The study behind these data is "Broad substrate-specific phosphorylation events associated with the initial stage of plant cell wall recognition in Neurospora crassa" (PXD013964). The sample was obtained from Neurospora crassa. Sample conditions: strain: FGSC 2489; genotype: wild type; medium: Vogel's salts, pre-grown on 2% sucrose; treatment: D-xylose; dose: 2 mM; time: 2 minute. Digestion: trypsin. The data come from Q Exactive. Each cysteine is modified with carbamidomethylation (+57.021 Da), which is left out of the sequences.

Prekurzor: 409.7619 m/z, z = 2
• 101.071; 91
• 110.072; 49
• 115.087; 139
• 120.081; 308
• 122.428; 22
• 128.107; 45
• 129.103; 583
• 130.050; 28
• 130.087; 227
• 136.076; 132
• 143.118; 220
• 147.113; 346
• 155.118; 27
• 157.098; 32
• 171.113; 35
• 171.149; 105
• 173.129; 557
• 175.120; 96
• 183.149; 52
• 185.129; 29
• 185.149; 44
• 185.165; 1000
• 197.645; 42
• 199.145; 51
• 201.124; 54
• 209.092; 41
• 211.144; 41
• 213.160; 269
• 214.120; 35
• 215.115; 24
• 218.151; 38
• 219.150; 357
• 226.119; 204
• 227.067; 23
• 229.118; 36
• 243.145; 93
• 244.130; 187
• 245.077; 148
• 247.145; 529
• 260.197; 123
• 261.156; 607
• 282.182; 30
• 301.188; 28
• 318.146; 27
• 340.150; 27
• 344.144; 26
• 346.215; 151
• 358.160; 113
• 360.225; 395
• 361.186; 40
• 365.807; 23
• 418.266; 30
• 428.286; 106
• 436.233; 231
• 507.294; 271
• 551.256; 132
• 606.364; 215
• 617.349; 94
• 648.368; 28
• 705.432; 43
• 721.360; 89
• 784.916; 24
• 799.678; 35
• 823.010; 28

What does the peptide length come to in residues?
7 residues in total.

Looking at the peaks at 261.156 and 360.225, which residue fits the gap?
It works out to 99.069, which fits valine (V) (residue mass 99.068).

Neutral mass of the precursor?
817.509 Da [(m/z − 1.00728) × 2].

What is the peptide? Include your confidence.
#1 IVVFVNK	99%

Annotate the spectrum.
185.165 = a2, 261.156 = y2, 129.103 = y1-H2O, 247.145 = internal VF, 360.225 = y3, 219.150 = internal VF-CO, 147.113 = y1, 120.081 = Imm-F, 507.294 = y4, 213.160 = b2, 130.087 = y1-NH3, 606.364 = y5, 244.130 = y2-NH3, 346.215 = internal VVF, 171.149 = internal VV-CO, 243.145 = y2-H2O, 199.145 = internal VV, 705.432 = y6, 361.186 = internal FVN, 214.120 = internal VN

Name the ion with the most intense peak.
The ion a2 accounts for m/z 185.165: the first 2 residues (IV), charge 1+, minus CO.

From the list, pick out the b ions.
b2.